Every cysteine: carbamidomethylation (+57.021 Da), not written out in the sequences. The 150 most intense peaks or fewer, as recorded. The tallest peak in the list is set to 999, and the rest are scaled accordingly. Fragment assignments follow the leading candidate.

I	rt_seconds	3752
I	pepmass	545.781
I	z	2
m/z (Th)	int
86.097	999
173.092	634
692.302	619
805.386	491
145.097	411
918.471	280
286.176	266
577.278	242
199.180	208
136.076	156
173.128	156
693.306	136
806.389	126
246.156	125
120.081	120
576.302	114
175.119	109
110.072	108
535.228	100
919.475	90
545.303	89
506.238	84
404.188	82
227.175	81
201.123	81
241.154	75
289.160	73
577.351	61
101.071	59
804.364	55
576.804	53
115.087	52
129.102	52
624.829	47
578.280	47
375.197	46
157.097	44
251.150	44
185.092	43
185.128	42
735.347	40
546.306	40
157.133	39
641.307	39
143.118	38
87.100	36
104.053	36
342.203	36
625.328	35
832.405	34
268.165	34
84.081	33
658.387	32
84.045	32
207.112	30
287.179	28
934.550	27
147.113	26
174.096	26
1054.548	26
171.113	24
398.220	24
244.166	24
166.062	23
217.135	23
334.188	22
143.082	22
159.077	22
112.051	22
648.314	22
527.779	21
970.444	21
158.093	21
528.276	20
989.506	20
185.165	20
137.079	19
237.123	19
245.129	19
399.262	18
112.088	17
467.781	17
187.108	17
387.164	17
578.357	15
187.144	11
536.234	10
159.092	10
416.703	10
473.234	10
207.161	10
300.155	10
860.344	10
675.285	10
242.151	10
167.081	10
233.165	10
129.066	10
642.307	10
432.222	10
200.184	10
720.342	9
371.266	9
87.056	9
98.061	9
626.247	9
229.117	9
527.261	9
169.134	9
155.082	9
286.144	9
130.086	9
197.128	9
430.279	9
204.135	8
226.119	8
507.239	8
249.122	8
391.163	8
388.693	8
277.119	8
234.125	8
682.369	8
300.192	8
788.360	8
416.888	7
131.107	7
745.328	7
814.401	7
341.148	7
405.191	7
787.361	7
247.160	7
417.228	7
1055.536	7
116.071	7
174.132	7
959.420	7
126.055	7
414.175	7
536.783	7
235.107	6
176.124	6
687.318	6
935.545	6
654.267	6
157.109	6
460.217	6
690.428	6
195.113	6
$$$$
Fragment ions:
y1 +R 175.119
y2 +A 246.156
y3 +E 375.197
y4 +M 506.238
y5 +A 577.278
y6 +D 692.302
y7 +L 805.386
y8 +L 918.471
y9 +A 989.506
b2 +TA 173.092
b3 +L 286.176
b4 +L 399.262
y1-H2O 157.109
y1-NH3 158.093
y7-NH3 788.360
b2-H2O 155.082
b3-H2O 268.165
a2 145.097
a4 371.266
int AL-CO 157.133
int AL 185.128
int LL-CO 199.180
int LD-CO 201.123
int LL 227.175
int LD 229.117
int LDA 300.155
int LLD 342.203
E-H2O immonium 84.045
L/I immonium 86.097
M immonium 104.053
R-NH3 immonium 112.088
L/I immonium M+1 87.100
b2 M+1 174.096
y1 M+1 176.124
int LL-CO M+1 200.184
y2 M+1 247.160
b3 M+1 287.179
y4 M+1 507.239
y5 M+1 578.280
y6 M+1 693.306
y7 M+1 806.389
y8 M+1 919.475
Leading candidate: TALLDAMEAR
Confidence in the match: confident
Chemical formula: C45H79N13O16S; Theoretical neutral mass: 1089.5488 Da; Matched intensity: 66%; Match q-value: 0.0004

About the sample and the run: Sample: Methylocystis hydrogenophila. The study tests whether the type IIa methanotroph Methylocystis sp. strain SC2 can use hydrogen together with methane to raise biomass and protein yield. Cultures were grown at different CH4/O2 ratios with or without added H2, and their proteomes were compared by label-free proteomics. Protein cleavage by trypsin. Instrument of acquisition: Q Exactive.